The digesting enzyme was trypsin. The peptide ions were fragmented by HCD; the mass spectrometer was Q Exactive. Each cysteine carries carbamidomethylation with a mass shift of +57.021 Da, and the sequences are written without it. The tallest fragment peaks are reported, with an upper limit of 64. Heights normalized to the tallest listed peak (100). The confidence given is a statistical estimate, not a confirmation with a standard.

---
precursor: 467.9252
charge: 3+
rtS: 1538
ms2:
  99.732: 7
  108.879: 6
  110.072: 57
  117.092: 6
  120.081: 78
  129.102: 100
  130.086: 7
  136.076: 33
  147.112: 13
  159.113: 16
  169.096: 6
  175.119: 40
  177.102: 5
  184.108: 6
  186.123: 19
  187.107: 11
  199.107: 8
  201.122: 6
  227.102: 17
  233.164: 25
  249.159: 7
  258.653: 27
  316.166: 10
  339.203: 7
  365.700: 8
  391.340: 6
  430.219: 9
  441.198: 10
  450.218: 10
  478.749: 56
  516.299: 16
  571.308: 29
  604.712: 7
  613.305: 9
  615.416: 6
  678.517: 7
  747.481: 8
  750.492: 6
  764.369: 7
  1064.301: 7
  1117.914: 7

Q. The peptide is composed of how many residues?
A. It has 12 residues.

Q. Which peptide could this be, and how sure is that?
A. LFGKPEVN[+0.9840]GQRR
Estimated confidence: confident
Next best: none close

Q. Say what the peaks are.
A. 175.12 (y1 +R) | 516.30 (y4 +GQR) | 258.65 (y4(2+)) | 316.17 (y5(2+) +N[+0.9840]) | 365.70 (y6(2+) +V) | 430.22 (y7(2+) +E) | 478.75 (y8(2+) +P) | 571.31 (y10(2+) +GK) | 233.16 (a2) | 186.12 (internal GK) | 199.11 (internal PE-CO) | 227.10 (internal PE) | 441.20 (internal PEVN[+0.9840]) | 120.08 (immonium F)

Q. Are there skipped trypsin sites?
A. The count is 1, after R11.

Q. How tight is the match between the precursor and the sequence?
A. A theoretical m/z of 467.9248 puts the error at +0.9 ppm.